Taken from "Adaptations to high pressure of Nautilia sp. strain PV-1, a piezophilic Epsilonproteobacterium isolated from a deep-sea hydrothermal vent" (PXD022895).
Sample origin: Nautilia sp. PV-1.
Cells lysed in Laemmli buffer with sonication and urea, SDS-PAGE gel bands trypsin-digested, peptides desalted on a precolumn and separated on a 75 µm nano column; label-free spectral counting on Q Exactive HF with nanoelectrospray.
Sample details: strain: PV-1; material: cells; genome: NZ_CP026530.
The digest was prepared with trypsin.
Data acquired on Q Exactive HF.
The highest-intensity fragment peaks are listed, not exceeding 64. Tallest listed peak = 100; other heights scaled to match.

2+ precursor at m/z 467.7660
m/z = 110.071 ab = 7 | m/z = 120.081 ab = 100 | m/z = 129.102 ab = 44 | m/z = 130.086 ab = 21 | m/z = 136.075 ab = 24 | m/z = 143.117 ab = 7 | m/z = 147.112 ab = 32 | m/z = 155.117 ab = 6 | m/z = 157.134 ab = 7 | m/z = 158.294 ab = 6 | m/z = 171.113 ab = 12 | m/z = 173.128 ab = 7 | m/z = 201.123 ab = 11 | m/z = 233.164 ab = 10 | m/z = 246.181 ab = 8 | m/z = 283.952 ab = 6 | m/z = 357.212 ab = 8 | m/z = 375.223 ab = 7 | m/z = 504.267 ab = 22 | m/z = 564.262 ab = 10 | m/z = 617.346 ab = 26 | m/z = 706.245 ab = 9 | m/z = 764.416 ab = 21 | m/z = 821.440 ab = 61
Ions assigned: Imm-F (120.081); y1-18 (129.102); y1-17 (130.086); a2 (143.117); y1 (147.112); b2 (171.113); y3-18 (357.212); y3 (375.223); y4 (504.267); y5 (617.346); y6 (764.416); y7 (821.440)
Suggested sequence: LGFIEIDK - 0.99
Theoretical neutral mass: 933.5171 Da | Bonds covered: 6 of 7 | From protein: Amino-acid acetyltransferase (NAMH_1193, B9LAC9) | Position in protein: 117-124 | Measured neutral mass: 933.517 Da